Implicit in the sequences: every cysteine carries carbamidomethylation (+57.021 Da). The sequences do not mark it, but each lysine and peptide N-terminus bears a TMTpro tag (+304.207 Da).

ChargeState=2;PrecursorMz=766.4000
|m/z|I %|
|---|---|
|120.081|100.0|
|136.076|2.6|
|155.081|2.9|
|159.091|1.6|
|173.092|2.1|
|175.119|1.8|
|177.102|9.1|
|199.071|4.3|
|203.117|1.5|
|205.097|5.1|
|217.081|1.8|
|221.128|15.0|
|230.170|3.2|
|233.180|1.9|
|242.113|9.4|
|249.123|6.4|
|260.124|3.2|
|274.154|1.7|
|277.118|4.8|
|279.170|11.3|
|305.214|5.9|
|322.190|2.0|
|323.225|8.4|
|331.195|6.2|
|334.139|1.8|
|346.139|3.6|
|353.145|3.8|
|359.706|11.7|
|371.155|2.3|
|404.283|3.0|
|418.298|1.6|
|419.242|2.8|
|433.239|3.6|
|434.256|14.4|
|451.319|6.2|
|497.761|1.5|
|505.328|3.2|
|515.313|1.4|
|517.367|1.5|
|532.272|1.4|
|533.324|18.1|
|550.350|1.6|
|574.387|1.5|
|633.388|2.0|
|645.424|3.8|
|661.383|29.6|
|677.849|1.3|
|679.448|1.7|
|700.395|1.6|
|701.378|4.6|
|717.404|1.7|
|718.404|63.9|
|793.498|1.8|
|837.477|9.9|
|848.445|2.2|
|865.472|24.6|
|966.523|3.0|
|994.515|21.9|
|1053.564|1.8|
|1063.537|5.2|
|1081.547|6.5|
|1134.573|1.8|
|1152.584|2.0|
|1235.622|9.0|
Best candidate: EVQGFESATFL, high
PTMs: only the fixed ones | Mass error: -2.4 ppm | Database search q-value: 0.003
Explained peaks:
- 279.170: y2
- 434.256: b1
- 533.324: b2
- 661.383: b3
- 718.404: b4
- 865.472: b5
- 994.515: b6
- 1081.547: b7
- 1152.584: b8
- 433.239: y4-H2O
- 515.313: b2-H2O
- 700.395: b4-H2O
- 701.378: b4-NH3
- 848.445: b5-NH3
- 1063.537: b7-H2O
- 1134.573: b8-H2O
- 1235.622: b9-H2O
- 505.328: a2
- 633.388: a3
- 837.477: a5
- 966.523: a6
- 155.081: AT-H2O internal
- 173.092: AT internal
- 177.102: GF-CO internal
- 199.071: ES-H2O internal
- 205.097: GF internal
- 217.081: ES internal
- 221.128: TF-CO internal
- 242.113: SAT-H2O internal
- 249.123: TF internal
- 260.124: SAT internal
- 277.118: FE internal
- 334.139: GFE internal
- 120.081: Imm-F
- 305.214: cleaved tag

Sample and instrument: The biological source of the sample is Homo sapiens. The peptides come from proteins digested with trypsin. Precursors were fragmented using HCD; instrument: Orbitrap Exploris 480.